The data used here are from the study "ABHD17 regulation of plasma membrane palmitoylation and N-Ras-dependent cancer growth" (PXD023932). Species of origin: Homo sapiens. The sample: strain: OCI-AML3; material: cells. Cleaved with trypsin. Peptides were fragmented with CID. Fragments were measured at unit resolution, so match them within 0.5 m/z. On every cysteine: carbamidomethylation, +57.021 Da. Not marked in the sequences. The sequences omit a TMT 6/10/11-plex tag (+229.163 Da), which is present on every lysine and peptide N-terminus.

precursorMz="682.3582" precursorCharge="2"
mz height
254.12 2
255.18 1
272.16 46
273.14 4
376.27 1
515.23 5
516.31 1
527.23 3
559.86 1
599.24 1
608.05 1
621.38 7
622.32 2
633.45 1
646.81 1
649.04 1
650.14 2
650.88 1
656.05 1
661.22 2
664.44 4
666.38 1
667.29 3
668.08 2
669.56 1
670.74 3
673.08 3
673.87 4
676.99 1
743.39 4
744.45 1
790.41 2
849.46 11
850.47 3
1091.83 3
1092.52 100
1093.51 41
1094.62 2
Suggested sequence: LYDLDQDPR (confidence 85%)
Modifications: only the fixed ones | Elemental formula: C57[13C]4H95N14[15N]O20 | Theoretical neutral mass: 1362.6982 Da | Explained intensity: 81% | Bonds covered: 3 of 8 | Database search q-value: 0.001 | Protein: Carbohydrate sulfotransferase 13 (CHST13, Q8NET6) | Position in protein: 55-63
Peaks accounted for:
| m/z | ion |
|---|---|
| 254.12 | y2-H2O |
| 272.16 | y2 |
| 515.23 | y4 |
| 516.31 | y4 M+1 |
| 621.38 | b3 |
| 622.32 | b3 M+1 |
| 743.39 | y6 |
| 744.45 | y6 M+1 |
| 849.46 | b5 |
| 850.47 | b5 M+1 |
| 1092.52 | b7 |
| 1093.51 | b7 M+1 |